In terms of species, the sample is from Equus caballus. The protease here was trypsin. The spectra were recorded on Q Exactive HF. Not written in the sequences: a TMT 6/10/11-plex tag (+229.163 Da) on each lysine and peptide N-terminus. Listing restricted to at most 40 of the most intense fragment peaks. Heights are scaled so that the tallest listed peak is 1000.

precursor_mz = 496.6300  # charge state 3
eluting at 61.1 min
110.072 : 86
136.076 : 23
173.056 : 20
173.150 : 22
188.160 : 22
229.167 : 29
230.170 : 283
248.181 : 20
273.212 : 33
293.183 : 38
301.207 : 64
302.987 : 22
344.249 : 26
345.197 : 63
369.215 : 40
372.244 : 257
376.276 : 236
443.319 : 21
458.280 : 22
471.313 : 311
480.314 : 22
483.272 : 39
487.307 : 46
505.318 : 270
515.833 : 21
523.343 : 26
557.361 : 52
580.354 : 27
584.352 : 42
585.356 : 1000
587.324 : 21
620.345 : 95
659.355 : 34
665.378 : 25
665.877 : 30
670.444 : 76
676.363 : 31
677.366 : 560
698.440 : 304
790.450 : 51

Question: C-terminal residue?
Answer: Lysine, K.

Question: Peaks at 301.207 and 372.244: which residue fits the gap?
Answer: gap=71.037; residue=alanine (A); residue mass=71.037

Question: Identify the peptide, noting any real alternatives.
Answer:
1. AAVNLLGDEK, 0.99

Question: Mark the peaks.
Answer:
| m/z | ion |
|---|---|
| 173.056 | internal GD |
| 230.170 | tag ion |
| 273.212 | a1+ |
| 301.207 | b1+ |
| 344.249 | a2+ |
| 372.244 | b2+ |
| 376.276 | y1+ |
| 443.319 | a3+ |
| 471.313 | b3+ |
| 487.307 | y2-H2O+ |
| 505.318 | y2+ |
| 557.361 | a4+ |
| 585.356 | b4+ |
| 620.345 | y3+ |
| 659.355 | y4-H2O+ |
| 670.444 | a5+ |
| 677.366 | y4+ |
| 698.440 | b5+ |
| 790.450 | y5+ |